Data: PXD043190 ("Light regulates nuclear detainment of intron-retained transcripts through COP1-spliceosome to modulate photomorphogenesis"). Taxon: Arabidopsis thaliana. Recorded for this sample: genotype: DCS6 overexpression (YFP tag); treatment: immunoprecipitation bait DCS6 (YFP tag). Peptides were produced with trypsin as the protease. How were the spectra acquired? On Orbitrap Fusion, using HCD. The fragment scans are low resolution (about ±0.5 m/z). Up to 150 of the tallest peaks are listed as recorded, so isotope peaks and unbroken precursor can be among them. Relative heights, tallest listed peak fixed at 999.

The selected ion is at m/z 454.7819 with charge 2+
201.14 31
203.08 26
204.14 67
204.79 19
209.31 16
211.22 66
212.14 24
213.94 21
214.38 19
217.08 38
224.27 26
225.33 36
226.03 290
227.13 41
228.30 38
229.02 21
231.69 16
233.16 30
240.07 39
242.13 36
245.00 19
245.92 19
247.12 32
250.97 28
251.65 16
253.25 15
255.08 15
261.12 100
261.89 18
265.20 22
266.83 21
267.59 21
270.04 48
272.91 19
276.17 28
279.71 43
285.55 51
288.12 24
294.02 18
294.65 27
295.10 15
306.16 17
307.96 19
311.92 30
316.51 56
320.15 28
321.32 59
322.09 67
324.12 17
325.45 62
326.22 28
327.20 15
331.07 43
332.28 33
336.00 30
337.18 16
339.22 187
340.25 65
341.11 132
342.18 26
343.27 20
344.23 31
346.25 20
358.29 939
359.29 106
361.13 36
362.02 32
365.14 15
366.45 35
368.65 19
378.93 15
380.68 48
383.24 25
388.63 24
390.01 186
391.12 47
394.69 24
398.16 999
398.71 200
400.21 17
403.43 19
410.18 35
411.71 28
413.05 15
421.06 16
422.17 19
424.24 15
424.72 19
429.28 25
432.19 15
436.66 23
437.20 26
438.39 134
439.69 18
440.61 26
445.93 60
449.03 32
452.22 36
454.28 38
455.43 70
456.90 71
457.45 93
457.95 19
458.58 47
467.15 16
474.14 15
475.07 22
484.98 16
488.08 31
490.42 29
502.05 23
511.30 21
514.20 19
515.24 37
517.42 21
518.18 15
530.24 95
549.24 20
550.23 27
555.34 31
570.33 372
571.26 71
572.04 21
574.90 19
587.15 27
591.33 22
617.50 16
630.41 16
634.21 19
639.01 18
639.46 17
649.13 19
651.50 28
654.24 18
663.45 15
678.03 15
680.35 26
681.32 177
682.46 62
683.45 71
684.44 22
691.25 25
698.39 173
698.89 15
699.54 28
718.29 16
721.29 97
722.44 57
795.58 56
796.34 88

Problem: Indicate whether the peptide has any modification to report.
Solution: Nope.

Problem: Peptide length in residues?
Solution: Residues: 9.

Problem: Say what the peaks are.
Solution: 204.14 -> y2, 261.12 -> y3, 358.29 -> y4, 457.45 -> y5, 570.33 -> y6, 698.39 -> y7, 398.16 -> y8++, 211.22 -> b2, 339.22 -> b3, 452.22 -> b4, 681.32 -> y7-NH3, 359.29 -> y4 isotope, 571.26 -> y6 isotope, 682.46 -> y7-NH3 isotope

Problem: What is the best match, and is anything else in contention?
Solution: {"LPQLVPGGK": 0.99}